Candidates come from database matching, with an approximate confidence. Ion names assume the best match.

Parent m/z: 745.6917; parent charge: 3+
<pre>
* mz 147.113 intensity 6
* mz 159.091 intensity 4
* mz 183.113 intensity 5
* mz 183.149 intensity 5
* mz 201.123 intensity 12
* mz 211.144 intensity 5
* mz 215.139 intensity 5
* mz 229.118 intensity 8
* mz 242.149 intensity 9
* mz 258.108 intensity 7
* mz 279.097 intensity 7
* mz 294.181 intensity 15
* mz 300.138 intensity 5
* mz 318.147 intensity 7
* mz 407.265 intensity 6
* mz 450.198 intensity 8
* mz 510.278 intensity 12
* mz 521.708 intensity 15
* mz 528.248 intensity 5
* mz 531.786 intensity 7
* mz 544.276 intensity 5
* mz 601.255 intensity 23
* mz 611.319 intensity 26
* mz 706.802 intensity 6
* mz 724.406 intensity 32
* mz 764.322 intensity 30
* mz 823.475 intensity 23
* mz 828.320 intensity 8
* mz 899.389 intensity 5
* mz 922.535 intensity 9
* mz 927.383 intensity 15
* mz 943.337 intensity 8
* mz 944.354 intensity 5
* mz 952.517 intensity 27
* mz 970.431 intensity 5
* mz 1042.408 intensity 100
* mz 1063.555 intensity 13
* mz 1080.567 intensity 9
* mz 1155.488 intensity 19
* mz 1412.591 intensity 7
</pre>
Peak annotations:
* 147.113 = y1
* 294.181 = y2
* 407.265 = y3
* 510.278 = y4
* 611.319 = y5
* 724.406 = y6
* 823.475 = y7
* 952.517 = y8
* 1080.567 = y9
* 601.255 = b5
* 764.322 = b6
* 927.383 = b7
* 1042.408 = b8
* 521.708 = b8^2
* 1155.488 = b9
* 1412.591 = b11
* 706.802 = b11^2
* 1063.555 = y9-NH3
* 531.786 = y9-H2O^2
* 899.389 = a7
* 201.123 = internal-DL-CO
* 215.139 = internal-LT
* 229.118 = internal-DL
* 242.149 = internal-LQ
* 258.108 = internal-QE
* 279.097 = internal-DY
* 300.138 = internal-LTC-H2O
* 318.147 = internal-LTC
Peptide call: VDRDDYYDLQEVLTCLFK
Chance of being right: 0.99
Alternative assignments: none found
Modifications: none; Error: -1.5 ppm; Cleavages seen: 13 of 17; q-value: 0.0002; Protein's organism: Rattus norvegicus

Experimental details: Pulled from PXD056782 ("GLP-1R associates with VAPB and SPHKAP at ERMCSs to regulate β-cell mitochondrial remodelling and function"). The sample is from Rattus norvegicus. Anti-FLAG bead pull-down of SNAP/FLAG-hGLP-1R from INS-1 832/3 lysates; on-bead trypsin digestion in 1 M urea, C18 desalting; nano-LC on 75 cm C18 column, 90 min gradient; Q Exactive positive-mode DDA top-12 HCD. Enzyme: trypsin. MS/MS on Q Exactive, fragmentation by HCD.